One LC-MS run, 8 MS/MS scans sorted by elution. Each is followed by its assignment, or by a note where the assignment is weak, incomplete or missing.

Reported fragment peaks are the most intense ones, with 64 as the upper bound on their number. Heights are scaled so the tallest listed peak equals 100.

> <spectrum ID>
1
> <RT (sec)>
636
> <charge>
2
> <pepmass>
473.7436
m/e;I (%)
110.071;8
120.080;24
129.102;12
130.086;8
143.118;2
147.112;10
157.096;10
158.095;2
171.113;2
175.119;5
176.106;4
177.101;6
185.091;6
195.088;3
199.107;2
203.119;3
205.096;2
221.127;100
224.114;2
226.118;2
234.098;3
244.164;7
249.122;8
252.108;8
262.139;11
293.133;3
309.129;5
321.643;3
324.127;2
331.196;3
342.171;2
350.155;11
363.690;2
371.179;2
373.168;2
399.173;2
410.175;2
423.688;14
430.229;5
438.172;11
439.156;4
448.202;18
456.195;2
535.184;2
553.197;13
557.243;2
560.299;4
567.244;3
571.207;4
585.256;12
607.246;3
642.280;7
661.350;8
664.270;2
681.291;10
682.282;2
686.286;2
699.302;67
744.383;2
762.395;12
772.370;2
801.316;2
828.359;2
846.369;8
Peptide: SPTTTQSPK
Estimated probability: 0.99
Chemical formula: C39H67N11O16 | Calculated monoisotopic mass: 945.4767 Da | Mass error: -4.3 ppm | Share of listed intensity explained: 37% | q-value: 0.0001
Interpreted peaks: 147.11 is y1, 244.16 is y2, 331.20 is y3, 560.30 is y5, 661.35 is y6, 762.40 is y7, 430.23 is y8++, 185.09 is b2, 129.10 is y1-H2O, 130.09 is y1-NH3, 221.13 is y4-H2O++, 744.38 is y7-H2O, 157.10 is a2
Likely co-fragmented peptide: TFGGHGEDK, charge 2, m/z 474.21; its peaks: 249.12 is b2, 262.14 is y2, 448.20 is y4, 557.24 is b6, 585.26 is y5, 642.28 is y6, 686.29 is b7, 699.30 is y7, 801.32 is b8, 846.37 is y8

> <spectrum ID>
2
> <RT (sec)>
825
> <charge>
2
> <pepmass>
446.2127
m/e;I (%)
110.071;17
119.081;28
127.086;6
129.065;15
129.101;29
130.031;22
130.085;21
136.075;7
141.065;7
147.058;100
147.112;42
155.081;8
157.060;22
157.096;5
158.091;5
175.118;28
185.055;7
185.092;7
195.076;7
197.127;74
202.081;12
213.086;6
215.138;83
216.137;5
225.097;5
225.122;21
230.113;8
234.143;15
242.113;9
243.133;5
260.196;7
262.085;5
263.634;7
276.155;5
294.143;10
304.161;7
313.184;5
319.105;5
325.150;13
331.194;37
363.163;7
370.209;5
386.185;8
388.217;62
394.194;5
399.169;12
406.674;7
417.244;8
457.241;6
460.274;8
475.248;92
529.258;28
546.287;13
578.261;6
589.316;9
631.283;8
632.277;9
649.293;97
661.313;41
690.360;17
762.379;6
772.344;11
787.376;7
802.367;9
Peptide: ELC[+71.0371]SGPSK
Estimated probability: 0.90
Interpreted peaks: 147.11 is y1, 234.14 is y2, 331.19 is y3, 388.22 is y4, 475.25 is y5, 649.29 is y6, 325.15 is y6++, 762.38 is y7, 243.13 is b2, 129.10 is y1-H2O, 130.09 is y1-NH3, 313.18 is y3-H2O, 370.21 is y4-H2O, 457.24 is y5-H2O, 631.28 is y6-H2O, 225.12 is b2-H2O, 399.17 is b3-H2O, 215.14 is a2, 127.09 is int(GP-CO), 155.08 is int(GP), 157.10 is int(PS-CO), 185.09 is int(PS), 242.11 is int(SGP), 262.09 is int(C[+71.0371]S), 319.11 is int(C[+71.0371]SG)

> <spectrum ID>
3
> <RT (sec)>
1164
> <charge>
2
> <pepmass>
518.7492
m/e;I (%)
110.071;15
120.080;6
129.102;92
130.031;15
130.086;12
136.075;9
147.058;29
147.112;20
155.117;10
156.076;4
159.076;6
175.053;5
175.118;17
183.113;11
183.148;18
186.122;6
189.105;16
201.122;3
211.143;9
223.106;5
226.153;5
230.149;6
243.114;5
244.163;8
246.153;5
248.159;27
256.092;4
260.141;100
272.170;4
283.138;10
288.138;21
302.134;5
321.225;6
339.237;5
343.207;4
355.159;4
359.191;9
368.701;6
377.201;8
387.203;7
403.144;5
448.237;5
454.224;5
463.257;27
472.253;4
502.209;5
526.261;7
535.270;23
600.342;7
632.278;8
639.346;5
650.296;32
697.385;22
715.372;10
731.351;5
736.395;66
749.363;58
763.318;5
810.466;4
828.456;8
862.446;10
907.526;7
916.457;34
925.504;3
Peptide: C[+71.0371]LVDSAETK
Estimated probability: 0.90
Interpreted peaks: 147.11 is y1, 248.16 is y2, 377.20 is y3, 448.24 is y4, 535.27 is y5, 650.30 is y6, 749.36 is y7, 862.45 is y8, 288.14 is b2, 387.20 is b3, 129.10 is y1-H2O, 130.09 is y1-NH3, 230.15 is y2-H2O, 359.19 is y3-H2O, 731.35 is y7-H2O, 147.06 is a1, 260.14 is a2, 159.08 is int(SA), 302.13 is int(VDS), 403.14 is int(DSAE)

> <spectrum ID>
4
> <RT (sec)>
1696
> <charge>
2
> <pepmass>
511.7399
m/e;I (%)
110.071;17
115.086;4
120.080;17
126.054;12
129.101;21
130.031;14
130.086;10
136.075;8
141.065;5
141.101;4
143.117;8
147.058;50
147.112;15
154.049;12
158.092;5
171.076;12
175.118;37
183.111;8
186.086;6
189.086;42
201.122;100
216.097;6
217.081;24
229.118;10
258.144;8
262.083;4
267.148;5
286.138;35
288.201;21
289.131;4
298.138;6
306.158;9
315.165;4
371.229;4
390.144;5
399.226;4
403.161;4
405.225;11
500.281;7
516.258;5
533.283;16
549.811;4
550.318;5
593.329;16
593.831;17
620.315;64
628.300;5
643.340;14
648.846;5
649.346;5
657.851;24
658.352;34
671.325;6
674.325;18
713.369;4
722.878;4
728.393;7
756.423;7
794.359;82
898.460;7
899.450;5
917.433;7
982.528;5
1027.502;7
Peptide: DLC[+71.0371]SQVMR
Estimated probability: 0.90
Interpreted peaks: 175.12 is y1, 306.16 is y2, 405.23 is y3, 533.28 is y4, 267.15 is y4++, 620.32 is y5, 794.36 is y6, 229.12 is b2, 403.16 is b3, 158.09 is y1-NH3, 289.13 is y2-NH3, 516.26 is y4-NH3, 201.12 is a2, 315.17 is int(SQV), 390.14 is int(C[+71.0371]SQ)

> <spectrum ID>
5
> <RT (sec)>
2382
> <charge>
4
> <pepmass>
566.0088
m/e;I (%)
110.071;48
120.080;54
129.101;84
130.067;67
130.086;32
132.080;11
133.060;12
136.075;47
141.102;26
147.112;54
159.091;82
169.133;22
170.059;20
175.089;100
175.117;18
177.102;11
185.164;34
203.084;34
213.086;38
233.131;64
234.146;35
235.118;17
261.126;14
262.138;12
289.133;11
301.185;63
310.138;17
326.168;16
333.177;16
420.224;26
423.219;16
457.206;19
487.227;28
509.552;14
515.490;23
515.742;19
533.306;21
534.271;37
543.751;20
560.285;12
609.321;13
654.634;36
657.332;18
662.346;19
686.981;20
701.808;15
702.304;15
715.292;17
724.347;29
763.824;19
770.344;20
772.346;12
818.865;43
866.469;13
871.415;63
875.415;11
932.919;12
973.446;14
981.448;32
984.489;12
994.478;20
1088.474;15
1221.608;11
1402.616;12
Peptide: MAPPDLPHWQDC[+71.0371]HELWSK
Estimated probability: 0.90
Interpreted peaks: 147.11 is y1, 234.15 is y2, 420.22 is y3, 533.31 is y4, 662.35 is y5, 973.45 is y7, 487.23 is y7++, 1088.47 is y8, 1402.62 is y10, 701.81 is y10++, 770.34 is y11++, 818.87 is y12++, 875.42 is y13++, 932.92 is y14++, 981.45 is y15++, 654.63 is y15+++, 686.98 is y16+++, 515.49 is y16++++, 203.08 is b2, 129.10 is y1-H2O, 130.09 is y1-NH3, 175.09 is a2, 310.14 is int(PPD), 326.17 is int(PDL), 423.22 is int(PPDL), 657.33 is int(PPDLPH), 110.07 is immonium H, 159.09 is immonium W, 515.74 is y16++++ iso1, 702.30 is y10++ iso1
Likely co-fragmented peptide: M(ox)LFDYLADK, charge 2, m/z 566.27; its peaks: 261.13 is b2, 262.14 is y2, 333.18 is y3, 609.32 is y5, 724.35 is y6, 871.42 is y7

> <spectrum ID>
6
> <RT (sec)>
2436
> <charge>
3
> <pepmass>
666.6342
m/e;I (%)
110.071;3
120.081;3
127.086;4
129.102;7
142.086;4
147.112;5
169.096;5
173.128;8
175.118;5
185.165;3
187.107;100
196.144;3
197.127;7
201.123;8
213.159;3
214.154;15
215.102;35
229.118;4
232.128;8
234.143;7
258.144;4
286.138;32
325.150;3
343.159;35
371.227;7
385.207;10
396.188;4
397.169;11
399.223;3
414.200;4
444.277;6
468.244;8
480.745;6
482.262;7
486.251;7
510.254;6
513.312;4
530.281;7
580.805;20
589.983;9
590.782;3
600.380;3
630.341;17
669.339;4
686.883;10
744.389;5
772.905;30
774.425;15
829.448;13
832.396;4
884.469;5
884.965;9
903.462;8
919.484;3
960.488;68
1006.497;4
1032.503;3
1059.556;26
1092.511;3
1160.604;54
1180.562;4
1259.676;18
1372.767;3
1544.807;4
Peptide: QDESSSALC[+71.0371]SHLYSMIR
Estimated probability: 0.65
Interpreted peaks: 175.12 is y1, 669.34 is y5, 919.48 is y7, 1006.50 is y8, 1180.56 is y9, 590.78 is y9++, 110.07 is immonium H

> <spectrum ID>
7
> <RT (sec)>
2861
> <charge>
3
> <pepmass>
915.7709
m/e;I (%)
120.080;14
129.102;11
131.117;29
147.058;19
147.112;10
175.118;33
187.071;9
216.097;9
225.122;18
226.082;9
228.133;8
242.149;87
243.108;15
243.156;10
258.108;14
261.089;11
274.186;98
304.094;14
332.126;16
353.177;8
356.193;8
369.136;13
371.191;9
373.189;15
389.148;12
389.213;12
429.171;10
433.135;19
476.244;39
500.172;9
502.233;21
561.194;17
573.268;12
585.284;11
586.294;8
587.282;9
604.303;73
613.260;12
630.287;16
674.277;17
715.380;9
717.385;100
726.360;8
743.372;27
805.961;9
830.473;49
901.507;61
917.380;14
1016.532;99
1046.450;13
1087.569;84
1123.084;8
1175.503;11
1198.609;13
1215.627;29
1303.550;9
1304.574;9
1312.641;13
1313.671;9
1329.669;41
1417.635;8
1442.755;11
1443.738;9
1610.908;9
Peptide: LQMEAGLC[+71.0371]EEQLNQADALLQSDVR
Estimated probability: 0.90
Interpreted peaks: 175.12 is y1, 274.19 is y2, 389.21 is y3, 476.24 is y4, 604.30 is y5, 717.39 is y6, 830.47 is y7, 901.51 is y8, 1016.53 is y9, 1087.57 is y10, 1215.63 is y11, 1329.67 is y12, 1442.76 is y13, 242.15 is b2, 373.19 is b3, 502.23 is b4, 573.27 is b5, 630.29 is b6, 743.37 is b7, 1046.45 is b9, 1175.50 is b10, 1303.55 is b11, 586.29 is y5-H2O, 587.28 is y5-NH3, 1198.61 is y11-NH3, 1312.64 is y12-NH3, 225.12 is b2-NH3, 613.26 is b6-NH3, 715.38 is a7, 187.07 is int(AD), 216.10 is int(QS), 228.13 is int(LN), 243.11 is int(NQ), 258.11 is int(EQ), 261.09 is int(ME), 304.09 is int(C[+71.0371]E), 332.13 is int(MEA), 356.19 is int(QLN), 371.19 is int(EQL), 389.15 is int(QME), 429.17 is int(NQAD), 433.14 is int(C[+71.0371]EE), 561.19 is int(C[+71.0371]EEQ)

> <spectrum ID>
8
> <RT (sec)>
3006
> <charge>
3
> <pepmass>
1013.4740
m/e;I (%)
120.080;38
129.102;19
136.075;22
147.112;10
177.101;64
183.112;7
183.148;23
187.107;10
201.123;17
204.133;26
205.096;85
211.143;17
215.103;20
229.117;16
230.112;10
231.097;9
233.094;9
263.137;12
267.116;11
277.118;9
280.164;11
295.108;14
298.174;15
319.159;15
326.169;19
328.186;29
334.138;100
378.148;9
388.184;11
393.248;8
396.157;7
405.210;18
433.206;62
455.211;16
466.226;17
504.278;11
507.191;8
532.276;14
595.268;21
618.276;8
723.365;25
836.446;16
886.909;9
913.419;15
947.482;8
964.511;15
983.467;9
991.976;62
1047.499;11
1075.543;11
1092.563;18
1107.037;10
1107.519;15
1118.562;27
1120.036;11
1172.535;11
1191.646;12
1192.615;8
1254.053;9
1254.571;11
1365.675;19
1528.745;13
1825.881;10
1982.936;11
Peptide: GFEVVYMTEPIDEYC[+71.0371]VQQLKEFDGK
Estimated probability: 0.90
Interpreted peaks: 147.11 is y1, 204.13 is y2, 319.16 is y3, 466.23 is y4, 595.27 is y5, 723.37 is y6, 836.45 is y7, 964.51 is y8, 1092.56 is y9, 1191.65 is y10, 1365.68 is y11, 1528.75 is y12, 886.91 is y14++, 1982.94 is y16, 991.98 is y16++, 1172.54 is y19++, 1254.05 is y20++, 205.10 is b2, 334.14 is b3, 433.21 is b4, 532.28 is b5, 129.10 is y1-H2O, 187.11 is y2-NH3, 947.48 is y8-NH3, 1075.54 is y9-NH3, 983.47 is y16-NH3++, 1047.50 is y17-H2O++, 177.10 is a2, 405.21 is a4, 504.28 is a5, 183.15 is int(PI-CO), 201.12 is int(EV-CO), 211.14 is int(PI), 229.12 is int(EV), 231.10 is int(TE), 233.09 is int(MT), 263.14 is int(VY), 267.12 is int(YM-CO), 277.12 is int(FE), 295.11 is int(YM), 326.17 is int(PID), 328.19 is int(EVV), 378.15 is int(YMT-H2O), 396.16 is int(YMT), 455.21 is int(EPID), 618.28 is int(PIDEY), 120.08 is immonium F, 136.08 is immonium Y

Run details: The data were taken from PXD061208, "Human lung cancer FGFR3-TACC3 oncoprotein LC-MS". The sample comes from Homo sapiens. The study looks for interaction partners that may mediate oncogenesis driven by the FGFR3-TACC3 fusion in lung cancer. FLAG immunoprecipitates from A549 cells expressing FGFR3 or one of two FGFR3-TACC3 fusion variants (FTS, FTL) were analysed by label-free quantitative proteomics. The sample: strain: A549; material: cell lysate immunoprecipitate; extract: anti-FLAG immunoprecipitation. Proteolysis was carried out with trypsin. Acquisition details: instrument Orbitrap Exploris 480, fragmentation HCD.